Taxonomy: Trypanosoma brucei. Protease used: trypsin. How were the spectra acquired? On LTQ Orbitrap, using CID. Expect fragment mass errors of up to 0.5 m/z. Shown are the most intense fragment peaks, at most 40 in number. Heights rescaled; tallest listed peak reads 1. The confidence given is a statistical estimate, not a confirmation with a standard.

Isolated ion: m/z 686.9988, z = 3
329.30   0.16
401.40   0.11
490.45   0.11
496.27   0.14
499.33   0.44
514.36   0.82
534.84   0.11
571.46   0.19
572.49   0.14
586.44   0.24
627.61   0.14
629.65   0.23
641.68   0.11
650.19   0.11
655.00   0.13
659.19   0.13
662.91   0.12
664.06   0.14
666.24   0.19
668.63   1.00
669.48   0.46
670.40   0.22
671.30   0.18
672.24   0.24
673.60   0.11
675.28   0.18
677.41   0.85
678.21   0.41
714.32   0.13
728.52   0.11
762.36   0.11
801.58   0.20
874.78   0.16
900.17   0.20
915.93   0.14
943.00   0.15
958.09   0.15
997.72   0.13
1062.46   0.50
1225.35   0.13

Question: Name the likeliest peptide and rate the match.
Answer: DIDFVKDASAPVSQYM[+15.9949]TR 0.99

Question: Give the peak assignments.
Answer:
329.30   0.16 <none>
401.40   0.11 <y_6^2>
490.45   0.11 <none>
496.27   0.14 <b_9^2>
499.33   0.44 <y_8^2>
514.36   0.82 <none>
534.84   0.11 <y_9^2>
571.46   0.19 <b_11-18^2>
572.49   0.14 <none>
586.44   0.24 <y_4>
627.61   0.14 <none>
629.65   0.23 <none>
641.68   0.11 <none>
650.19   0.11 <none>
655.00   0.13 <none>
659.19   0.13 <none>
662.91   0.12 <none>
664.06   0.14 <none>
666.24   0.19 <none>
668.63   1.00 <none>
669.48   0.46 <none>
670.40   0.22 <none>
671.30   0.18 <none>
672.24   0.24 <none>
673.60   0.11 <b_13^2>
675.28   0.18 <none>
677.41   0.85 <none>
678.21   0.41 <none>
714.32   0.13 <y_5>
728.52   0.11 <b_14-18^2>
762.36   0.11 <none>
801.58   0.20 <y_6>
874.78   0.16 <none>
900.17   0.20 <none>
915.93   0.14 <y_16^2>
943.00   0.15 <b_17^2>
958.09   0.15 <none>
997.72   0.13 <y_8>
1062.46   0.50 <b_10>
1225.35   0.13 <none>